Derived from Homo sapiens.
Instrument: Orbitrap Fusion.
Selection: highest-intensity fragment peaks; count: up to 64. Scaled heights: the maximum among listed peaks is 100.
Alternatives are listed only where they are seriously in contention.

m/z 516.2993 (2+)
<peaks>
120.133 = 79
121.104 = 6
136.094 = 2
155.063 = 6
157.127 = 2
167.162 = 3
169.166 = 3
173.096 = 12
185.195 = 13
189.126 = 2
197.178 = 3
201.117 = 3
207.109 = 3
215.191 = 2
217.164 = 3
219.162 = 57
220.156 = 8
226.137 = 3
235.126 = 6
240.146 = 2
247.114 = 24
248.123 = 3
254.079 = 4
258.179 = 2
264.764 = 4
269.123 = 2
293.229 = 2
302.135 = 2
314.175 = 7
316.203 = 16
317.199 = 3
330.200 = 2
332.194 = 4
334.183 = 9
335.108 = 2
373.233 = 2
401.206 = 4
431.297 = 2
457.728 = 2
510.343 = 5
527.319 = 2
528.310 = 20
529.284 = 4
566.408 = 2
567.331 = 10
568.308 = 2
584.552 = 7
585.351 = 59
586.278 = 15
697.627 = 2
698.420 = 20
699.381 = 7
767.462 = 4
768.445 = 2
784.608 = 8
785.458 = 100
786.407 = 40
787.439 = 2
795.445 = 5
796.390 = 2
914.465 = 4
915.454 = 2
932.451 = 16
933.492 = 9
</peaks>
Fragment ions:
y(2) +FR(+10.01)	332.19
y(4) +PV	528.31
y(5) +G	585.35
y(6) +I	698.42
y(7) +S	785.46
b(3) +VFS	334.18
y(5)-NH3	568.31
y(7)-H2O	767.46
y(7)-NH3	768.45
Proposed sequence: VFSIGPVFR(+10.01)
Confidence: 0.99
PTMs: a heavy SILAC label on R9
Theoretical neutral mass: 1030.5839 Da
Precursor error: +0.1 ppm
Protein's organism: Homo sapiens
Precursor neutral mass: 1030.584 Da